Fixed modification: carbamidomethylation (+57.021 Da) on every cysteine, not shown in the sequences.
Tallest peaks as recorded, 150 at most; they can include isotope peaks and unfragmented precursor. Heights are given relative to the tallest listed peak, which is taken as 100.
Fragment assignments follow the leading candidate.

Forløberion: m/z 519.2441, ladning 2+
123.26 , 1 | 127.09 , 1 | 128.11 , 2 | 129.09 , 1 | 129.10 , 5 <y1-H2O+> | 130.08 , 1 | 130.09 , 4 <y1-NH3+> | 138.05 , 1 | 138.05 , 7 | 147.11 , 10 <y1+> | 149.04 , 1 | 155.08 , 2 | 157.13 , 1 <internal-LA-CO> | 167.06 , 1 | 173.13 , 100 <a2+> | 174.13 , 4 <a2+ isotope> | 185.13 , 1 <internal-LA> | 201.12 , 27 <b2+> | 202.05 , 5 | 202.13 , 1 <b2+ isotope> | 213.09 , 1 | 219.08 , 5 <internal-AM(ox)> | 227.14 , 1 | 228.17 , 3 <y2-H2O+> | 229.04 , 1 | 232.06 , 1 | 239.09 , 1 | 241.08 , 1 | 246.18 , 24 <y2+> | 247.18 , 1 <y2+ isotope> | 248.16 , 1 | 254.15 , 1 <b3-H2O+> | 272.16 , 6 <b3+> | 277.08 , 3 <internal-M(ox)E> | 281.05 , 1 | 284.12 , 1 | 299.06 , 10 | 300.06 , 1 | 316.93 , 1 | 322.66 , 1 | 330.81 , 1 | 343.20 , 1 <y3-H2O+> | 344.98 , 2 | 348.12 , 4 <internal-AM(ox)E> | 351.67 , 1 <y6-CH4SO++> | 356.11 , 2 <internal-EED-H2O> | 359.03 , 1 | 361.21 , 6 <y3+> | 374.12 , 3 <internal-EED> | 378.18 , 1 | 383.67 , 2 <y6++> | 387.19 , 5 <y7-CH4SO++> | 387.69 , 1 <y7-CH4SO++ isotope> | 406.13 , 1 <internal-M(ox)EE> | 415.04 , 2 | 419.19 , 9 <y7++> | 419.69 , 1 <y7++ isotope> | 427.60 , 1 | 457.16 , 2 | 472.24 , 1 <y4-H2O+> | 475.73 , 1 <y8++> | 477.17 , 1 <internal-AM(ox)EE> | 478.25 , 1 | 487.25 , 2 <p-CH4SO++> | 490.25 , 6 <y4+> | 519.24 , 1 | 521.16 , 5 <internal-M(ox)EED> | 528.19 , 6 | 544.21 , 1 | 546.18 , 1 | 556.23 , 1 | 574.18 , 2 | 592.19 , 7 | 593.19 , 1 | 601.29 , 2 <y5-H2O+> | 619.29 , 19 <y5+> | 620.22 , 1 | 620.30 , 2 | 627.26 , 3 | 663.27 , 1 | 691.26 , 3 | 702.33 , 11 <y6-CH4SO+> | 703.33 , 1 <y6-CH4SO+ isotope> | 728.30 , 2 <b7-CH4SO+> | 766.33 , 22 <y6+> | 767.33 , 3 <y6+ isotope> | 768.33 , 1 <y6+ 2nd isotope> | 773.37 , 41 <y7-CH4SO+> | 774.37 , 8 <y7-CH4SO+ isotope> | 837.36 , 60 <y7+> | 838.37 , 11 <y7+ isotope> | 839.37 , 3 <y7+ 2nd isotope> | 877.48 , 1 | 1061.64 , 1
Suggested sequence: SLAM(ox)EEDVK (near certain)
Modifications: oxidation on M4 | Chemical formula: C42H72N10O18S | Mass error: -1.0 ppm | Protein: Zinc finger protein 704 (ZNF704, Q6ZNC4) | Position in protein: 25-33 | Species: Homo sapiens | Stretches of unproven order: none

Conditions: The sample comes from Homo sapiens. Fragmentation by HCD.